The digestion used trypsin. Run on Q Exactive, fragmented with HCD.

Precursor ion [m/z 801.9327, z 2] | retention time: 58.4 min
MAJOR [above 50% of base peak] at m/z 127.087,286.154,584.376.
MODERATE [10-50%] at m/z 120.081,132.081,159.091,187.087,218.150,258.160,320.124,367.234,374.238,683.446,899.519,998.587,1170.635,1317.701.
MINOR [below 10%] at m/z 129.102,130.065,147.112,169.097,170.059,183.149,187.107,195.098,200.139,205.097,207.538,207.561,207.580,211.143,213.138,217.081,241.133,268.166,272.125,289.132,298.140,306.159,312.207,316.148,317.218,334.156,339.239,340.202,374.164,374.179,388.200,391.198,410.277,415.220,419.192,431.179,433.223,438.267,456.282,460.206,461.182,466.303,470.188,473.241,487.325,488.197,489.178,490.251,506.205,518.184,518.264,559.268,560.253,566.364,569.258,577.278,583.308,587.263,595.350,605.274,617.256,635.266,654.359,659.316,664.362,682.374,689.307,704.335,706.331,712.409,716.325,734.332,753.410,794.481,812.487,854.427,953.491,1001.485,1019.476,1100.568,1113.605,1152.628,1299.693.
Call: VWFGDVSEVPLGVAK (very strong, 99%)
Modified residues: none; Molecular formula: C76H115N17O21; Cleavages seen: 13 of 14; Observed mass: 1601.851 Da; Stretches of unproven order: V1-W2
What each peak is: 147.112: y_1; 218.150: y_2; 317.218: y_3; 374.238: y_4; 487.325: y_5; 584.376: y_6; 683.446: y_7; 812.487: y_8; 899.519: y_9; 998.587: y_10; 1113.605: y_11; 1170.635: y_12; 1317.701: y_13; 286.154: b_2; 433.223: b_3; 605.274: b_5; 704.335: b_6; 1019.476: b_9; 129.102: y_1-H2O; 200.139: y_2-H2O; 794.481: y_8-H2O; 1152.628: y_12-H2O; 1299.693: y_13-H2O; 587.263: b_5-H2O; 258.160: a_2; 577.278: a_5; 169.097: internal-VS-H2O; 183.149: internal-PL-CO; 187.107: internal-VS; 205.097: internal-FG; 211.143: internal-PL; 217.081: internal-SE; 268.166: internal-PLG; 272.125: internal-GDV; 298.140: internal-VSE-H2O; 306.159: internal-WF-CO; 316.148: internal-VSE; 320.124: internal-FGD; 334.156: internal-WF; 367.234: internal-VPLG; 415.220: internal-VSEV; 419.192: internal-FGDV; 431.179: internal-DVSE; 438.267: internal-PLGVA; 506.205: internal-WFGD; 120.081: F immonium; 159.091: W immonium